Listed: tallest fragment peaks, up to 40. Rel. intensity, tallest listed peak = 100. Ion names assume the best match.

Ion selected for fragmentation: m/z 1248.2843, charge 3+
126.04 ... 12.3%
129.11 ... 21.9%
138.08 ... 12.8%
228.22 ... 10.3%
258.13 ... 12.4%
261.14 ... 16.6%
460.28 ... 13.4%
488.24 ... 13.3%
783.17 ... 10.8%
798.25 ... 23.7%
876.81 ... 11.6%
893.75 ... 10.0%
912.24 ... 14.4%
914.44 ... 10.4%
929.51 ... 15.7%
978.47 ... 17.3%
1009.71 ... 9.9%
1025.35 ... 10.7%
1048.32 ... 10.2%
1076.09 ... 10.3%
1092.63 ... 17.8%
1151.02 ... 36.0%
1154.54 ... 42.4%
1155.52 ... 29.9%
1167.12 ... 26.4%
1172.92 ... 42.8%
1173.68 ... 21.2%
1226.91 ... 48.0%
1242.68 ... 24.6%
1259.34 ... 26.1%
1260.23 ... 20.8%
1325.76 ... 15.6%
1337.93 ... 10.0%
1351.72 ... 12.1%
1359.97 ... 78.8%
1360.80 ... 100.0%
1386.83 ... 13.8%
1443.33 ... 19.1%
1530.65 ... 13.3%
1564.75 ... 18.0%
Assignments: 129.11 -> y(1)-H2O | 138.08 -> y(2)++ | 228.22 -> b(2) | 258.13 -> y(2)-NH3 | 460.28 -> a(4) | 488.24 -> b(4) | 876.81 -> y(15)++ | 912.24 -> y(23)+++ or y(8)-NH3 | 929.51 -> y(8) | 1048.32 -> y(18)++ | 1151.02 -> b(30)-H2O+++ | 1154.54 -> y(10) | 1155.52 -> y(10) 13C | 1172.92 -> y(30)+++ | 1259.34 -> b(11) | 1260.23 -> b(11) 13C
Interpretation: INPYM(+15.99)SSPCHIEM(+15.99)ILTEKEQIVPKPEEEVAQK (90%)
Chemical formula: C163H264N40O54S3; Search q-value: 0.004; Observed mass: 3741.831 Da; Residues the ladder does not order: I1-N2, P3-Y4, M5-I11, E12-I14, L15-E17, K18-V22, P23-K24, P25-A30, Q31-K32

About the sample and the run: The sample was obtained from Xenopus laevis. The sample: material: egg extract; extract: biotinylated H3.3 N-terminal tail peptide pull-down, streptavidin beads. Digestion enzyme: trypsin. Spectra from Orbitrap Fusion, fragmentation method HCD. Fragments were measured at unit resolution, so match them within 0.5 m/z.